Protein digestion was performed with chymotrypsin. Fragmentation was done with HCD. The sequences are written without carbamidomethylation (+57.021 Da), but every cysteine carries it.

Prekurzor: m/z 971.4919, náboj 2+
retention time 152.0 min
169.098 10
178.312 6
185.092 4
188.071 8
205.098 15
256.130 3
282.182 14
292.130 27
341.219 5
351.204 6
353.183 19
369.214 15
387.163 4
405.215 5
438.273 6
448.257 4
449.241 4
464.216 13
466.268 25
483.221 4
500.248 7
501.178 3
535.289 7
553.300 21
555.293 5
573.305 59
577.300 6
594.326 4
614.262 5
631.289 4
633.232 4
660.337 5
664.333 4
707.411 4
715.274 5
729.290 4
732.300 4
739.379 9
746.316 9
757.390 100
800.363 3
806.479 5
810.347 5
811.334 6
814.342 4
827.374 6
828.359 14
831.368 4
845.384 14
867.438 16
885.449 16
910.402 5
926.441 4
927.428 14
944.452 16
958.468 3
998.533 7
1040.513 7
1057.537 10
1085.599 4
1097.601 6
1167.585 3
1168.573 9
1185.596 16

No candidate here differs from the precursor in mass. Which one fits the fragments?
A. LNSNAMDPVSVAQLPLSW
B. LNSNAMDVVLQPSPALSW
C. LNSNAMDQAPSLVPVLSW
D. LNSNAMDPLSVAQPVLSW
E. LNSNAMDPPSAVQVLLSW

Choice B, LNSNAMDVVLQPSPALSW.

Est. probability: 0.98
Peak assignments: {"y1+ +W": 205.10, "y2+ +S": 292.13, "y3+ +L": 405.22, "y5+ +PA": 573.31, "y6+ +S": 660.34, "y7+ +P": 757.39, "y8+ +Q": 885.45, "y9+ +L": 998.53, "y10+ +V": 1097.60, "b5+": 500.25, "b6+ +M": 631.29, "b7+ +D": 746.32, "b8+ +V": 845.38, "b9+ +V": 944.45, "b10+ +L": 1057.54, "b11+ +Q": 1185.60, "y5-H2O+": 555.29, "y7-H2O+": 739.38, "y8-H2O+": 867.44, "b5-NH3+": 483.22, "b6-NH3+": 614.26, "b7-NH3+": 729.29, "b8-H2O+": 827.37, "b8-NH3+": 828.36, "b9-H2O+": 926.44, "b9-NH3+": 927.43, "b10-NH3+": 1040.51, "b11-H2O+": 1167.59, "b11-NH3+": 1168.57, "internal PA": 169.10, "internal PS": 185.09, "internal SPA": 256.13, "internal PAL": 282.18, "internal VLQ": 341.22, "internal PSPA": 353.18, "internal SPAL": 369.21, "internal NSNA": 387.16, "internal VLQP": 438.27, "internal PSPAL": 466.27, "internal PSPALS": 553.30}